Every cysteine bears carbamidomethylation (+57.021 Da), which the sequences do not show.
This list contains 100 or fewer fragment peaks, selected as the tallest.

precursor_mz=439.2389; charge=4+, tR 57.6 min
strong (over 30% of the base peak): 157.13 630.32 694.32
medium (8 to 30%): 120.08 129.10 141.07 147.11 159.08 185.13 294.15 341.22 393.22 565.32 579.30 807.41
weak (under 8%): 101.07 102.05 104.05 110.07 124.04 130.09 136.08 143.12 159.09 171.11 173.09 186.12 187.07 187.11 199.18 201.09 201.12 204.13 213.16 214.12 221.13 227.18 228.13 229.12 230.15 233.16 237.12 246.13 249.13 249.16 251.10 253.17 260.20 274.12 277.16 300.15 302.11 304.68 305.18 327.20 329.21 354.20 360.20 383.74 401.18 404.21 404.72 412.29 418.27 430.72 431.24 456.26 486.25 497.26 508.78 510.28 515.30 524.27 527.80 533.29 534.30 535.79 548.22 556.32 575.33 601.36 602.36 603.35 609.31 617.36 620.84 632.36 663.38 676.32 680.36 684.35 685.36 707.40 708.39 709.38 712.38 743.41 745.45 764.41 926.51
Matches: {"GELRPMVDLTGKFYK": "90%"}
Modified residues: none
Elemental formula: C80H128N20O22S
Calculated mass: 1752.9233 Da
Bond coverage: 7 of 14
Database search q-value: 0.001
Organism: Bacteroides intestinalis
Fragment matches: 102.05 imm(E), 104.05 imm(M), 120.08 imm(F), 129.10 y1-18, 130.09 y1-17, 136.08 imm(Y), 147.11 y1, 159.08 a2, 187.07 b2, 277.16 b5^2, 300.15 b3, 456.26 b4, 497.26 b9-18^2, 535.79 y9^2, 684.35 b6, 743.41 y6
Likely interfering peptide: ALDWVM(ox)K (2+), giving 185.13 b2, 294.15 y2, 393.22 y3, 579.30 y4, 694.32 y5, 807.41 y6

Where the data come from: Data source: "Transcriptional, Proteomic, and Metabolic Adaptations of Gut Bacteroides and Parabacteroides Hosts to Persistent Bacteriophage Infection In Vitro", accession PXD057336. The proteins were cleaved with trypsin. The spectra come from Orbitrap Exploris 480, and fragmentation was by HCD.